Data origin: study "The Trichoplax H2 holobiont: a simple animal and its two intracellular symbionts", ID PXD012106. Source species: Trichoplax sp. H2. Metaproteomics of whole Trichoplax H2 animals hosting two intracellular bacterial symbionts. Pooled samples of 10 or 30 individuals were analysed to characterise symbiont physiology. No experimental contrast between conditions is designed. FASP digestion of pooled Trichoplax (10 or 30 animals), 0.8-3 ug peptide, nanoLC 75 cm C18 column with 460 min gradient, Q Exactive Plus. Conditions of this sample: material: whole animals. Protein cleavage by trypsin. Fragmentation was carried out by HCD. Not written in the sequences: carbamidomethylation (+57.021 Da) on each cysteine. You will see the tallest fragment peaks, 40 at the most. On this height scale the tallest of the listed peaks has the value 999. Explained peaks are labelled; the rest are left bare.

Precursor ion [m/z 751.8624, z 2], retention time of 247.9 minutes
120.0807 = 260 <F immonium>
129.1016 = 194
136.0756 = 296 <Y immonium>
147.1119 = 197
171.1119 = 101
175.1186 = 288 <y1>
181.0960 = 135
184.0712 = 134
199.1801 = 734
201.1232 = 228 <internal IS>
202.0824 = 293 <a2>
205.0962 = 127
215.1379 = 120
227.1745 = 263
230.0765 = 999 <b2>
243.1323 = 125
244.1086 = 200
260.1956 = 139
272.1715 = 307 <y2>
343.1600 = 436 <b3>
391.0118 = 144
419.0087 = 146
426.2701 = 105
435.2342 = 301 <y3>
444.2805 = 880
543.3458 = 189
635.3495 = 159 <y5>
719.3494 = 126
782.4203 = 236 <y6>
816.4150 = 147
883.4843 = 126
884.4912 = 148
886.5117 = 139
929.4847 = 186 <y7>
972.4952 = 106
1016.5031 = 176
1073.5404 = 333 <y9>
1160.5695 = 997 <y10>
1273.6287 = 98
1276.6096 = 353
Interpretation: NDISGSFFTVYPR - 0.90
Mods: none; Chemical formula: C69H99N17O21; Intensity explained: 50%; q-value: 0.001; Protein: FAD/NAD(P)-binding domain-containing protein (TRIADDRAFT_31061, B3S8E7)